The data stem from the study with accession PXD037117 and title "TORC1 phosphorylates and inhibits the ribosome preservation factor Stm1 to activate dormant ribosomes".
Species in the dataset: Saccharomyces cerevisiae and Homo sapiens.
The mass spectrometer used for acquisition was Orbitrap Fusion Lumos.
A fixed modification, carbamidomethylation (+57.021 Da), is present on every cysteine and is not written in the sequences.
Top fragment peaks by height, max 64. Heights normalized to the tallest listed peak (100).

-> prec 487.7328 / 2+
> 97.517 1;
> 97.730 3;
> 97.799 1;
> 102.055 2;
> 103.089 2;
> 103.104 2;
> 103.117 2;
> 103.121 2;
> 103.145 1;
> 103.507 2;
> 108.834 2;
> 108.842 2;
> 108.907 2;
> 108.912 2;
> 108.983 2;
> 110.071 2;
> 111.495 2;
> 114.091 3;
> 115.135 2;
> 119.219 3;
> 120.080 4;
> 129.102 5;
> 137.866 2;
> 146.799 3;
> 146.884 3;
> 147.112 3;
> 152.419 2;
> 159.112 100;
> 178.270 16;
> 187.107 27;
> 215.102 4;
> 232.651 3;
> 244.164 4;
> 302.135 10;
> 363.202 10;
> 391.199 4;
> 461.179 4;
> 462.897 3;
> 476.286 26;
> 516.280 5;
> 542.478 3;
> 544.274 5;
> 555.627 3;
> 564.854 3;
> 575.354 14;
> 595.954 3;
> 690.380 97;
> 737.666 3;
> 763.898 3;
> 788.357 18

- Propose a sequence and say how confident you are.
  SVDVLS[Phospho]FK (prob. 99%)

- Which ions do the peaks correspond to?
  159.112: a2
690.380: y6-H3PO4
187.107: b2
476.286: y4-H3PO4
788.357: y6
575.354: y5-H3PO4
302.135: b3
363.202: y3-H3PO4
129.102: y1-H2O
461.179: y3
215.102: int VD
120.080: imm F
147.112: y1

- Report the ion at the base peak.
  m/z 159.112 is a2: the first 2 residues (SV), charge 1+, minus CO.

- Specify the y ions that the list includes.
  y1, y3 and y6.

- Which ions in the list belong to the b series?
  b2 and b3.

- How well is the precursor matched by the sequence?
  The calculated m/z is 487.7334, so the error is -1.1 ppm.